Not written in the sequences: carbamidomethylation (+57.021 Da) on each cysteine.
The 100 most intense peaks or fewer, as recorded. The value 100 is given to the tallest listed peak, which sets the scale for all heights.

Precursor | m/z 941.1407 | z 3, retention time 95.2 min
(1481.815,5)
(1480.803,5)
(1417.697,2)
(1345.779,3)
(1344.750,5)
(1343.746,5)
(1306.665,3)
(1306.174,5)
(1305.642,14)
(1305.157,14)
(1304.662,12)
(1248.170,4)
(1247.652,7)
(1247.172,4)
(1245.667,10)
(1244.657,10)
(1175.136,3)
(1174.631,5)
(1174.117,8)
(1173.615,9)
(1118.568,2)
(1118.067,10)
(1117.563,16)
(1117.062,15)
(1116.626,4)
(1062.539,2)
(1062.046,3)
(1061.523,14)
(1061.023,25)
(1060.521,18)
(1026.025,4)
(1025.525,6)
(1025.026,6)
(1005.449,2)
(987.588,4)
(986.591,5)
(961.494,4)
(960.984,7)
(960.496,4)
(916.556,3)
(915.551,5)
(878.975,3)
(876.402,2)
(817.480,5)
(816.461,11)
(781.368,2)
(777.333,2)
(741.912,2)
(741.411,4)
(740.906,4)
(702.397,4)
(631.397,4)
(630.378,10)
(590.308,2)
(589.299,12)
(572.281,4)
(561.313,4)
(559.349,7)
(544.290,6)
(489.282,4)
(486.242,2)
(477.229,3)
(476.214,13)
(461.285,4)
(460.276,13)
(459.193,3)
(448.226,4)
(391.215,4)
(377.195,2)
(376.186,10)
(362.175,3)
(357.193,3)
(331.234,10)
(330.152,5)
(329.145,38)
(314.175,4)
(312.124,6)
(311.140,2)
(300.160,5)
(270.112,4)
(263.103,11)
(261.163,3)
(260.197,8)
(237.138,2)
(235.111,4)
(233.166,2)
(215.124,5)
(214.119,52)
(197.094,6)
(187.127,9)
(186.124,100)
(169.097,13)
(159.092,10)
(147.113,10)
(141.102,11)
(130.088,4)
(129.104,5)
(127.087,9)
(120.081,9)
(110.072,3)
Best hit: NVDFLIAEYFEHVEEAVWAVEALK
Conf.: very high
Modified residues: none
Monoisotopic mass: 2820.4010 Da
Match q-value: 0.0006
Protein: Betaine--homocysteine S-methyltransferase 1 (Bhmt, O35490)
Position in protein: 152-175
Protein's organism: Mus musculus
Stretches of unproven order: N1-V2, A7-E8, Y9-E11, H12-V13, E14-V17
Labelled peaks: y1 +K 147.113 | y2 +L 260.197 | y3 +A 331.234 | y4 +E 460.276 | y5 +V 559.349 | y6 +A 630.378 | y7 +W 816.461 | y11 1244.657 | y13 +HV 1480.803 | y13^2 740.906 | y16^2 +YFE 960.496 | y18^2 +AE 1060.521 | y19^2 +I 1117.062 | y20^2 +L 1173.615 | y22^2 +DF 1304.662 | b2 +NV 214.119 | b3 +D 329.145 | b4 +F 476.214 | b5 +L 589.299 | y1-H2O 129.104 | y1-NH3 130.088 | b2-NH3 197.094 | b3-H2O 311.140 | b3-NH3 312.124 | b4-NH3 459.193 | b5-NH3 572.281 | a2 186.124 | DF internal 263.103 | AVW internal 357.193 | VDF internal 362.175 | DFL internal 376.186 | Imm-H 110.072 | Imm-F 120.081 | Imm-W 159.092 | a2 isotope 187.127 | b2 isotope 215.124 | b3 isotope 330.152 | b5 isotope 590.308 | y13^2 isotope 741.411 | y13^2 2nd isotope 741.912 | y18^2 isotope 1061.023 | y18^2 2nd isotope 1061.523 | y19^2 isotope 1117.563 | y19^2 2nd isotope 1118.067 | y19^2 3rd isotope 1118.568 | y20^2 isotope 1174.117 | y11 isotope 1245.667 | y22^2 isotope 1305.157 | y13 isotope 1481.815

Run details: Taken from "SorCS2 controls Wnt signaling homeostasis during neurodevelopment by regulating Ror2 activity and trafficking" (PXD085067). The material is from Mus musculus. The study asks which proteins interact with the noncanonical Wnt receptor Ror2, and how this changes after Wnt5a stimulation, to find regulators of Wnt signaling homeostasis in neurodevelopment. Ror2 was immunoprecipitated from mouse material treated with vehicle or Wnt5a for 2 h, with IgG immunoprecipitation as control. Each gel lane was split into two MS runs. Ror2 or IgG immunoprecipitates run on SDS-PAGE, silver-stained, 20 bands per lane in-gel trypsin digested and pooled into two runs per lane; Easy-nLC C18 89 min gradient, Q Exactive, top-10 data-dependent HCD. Sample details: extract: Ror2 immunoprecipitation; treatment: vehicle; method: nanoLC-MS/MS, Q Exactive, data-dependent HCD. The protein sample was treated with trypsin for digestion.